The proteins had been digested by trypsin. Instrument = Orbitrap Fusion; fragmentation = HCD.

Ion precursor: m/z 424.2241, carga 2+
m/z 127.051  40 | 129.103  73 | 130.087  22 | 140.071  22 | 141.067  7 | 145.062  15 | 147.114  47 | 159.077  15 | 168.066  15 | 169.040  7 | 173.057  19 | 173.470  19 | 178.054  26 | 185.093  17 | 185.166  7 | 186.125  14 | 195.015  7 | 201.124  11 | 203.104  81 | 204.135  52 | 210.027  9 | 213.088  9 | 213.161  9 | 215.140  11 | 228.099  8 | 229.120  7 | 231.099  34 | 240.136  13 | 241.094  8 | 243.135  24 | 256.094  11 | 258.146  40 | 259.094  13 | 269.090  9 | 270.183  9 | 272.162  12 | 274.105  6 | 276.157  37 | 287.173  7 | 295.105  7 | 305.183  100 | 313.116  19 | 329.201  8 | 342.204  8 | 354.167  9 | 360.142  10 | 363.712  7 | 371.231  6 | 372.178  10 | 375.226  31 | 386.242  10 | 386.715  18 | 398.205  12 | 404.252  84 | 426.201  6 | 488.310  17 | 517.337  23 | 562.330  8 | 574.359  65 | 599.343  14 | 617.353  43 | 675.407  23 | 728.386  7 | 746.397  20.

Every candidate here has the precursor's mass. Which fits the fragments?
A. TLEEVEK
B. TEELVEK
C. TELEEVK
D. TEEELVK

B, TEELVEK.

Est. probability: 99%
Peak annotations: 147.114 = y1; 276.157 = y2; 375.226 = y3; 488.310 = y4; 617.353 = y5; 746.397 = y6; 231.099 = b2; 360.142 = b3; 129.103 = y1-H2O; 130.087 = y1-NH3; 258.146 = y2-H2O; 599.343 = y5-H2O; 728.386 = y6-H2O; 213.088 = b2-H2O; 203.104 = a2; 342.204 = internal ELV; 354.167 = internal EEL-H2O; 372.178 = internal EEL
Looks chimeric with: GDTGIVTGK, 2+, precursor 424.23. Ions: 173.057 = b2; 204.135 = y2; 274.105 = b3; 305.183 = y3; 404.252 = y4; 517.337 = y5; 574.359 = y6; 675.407 = y7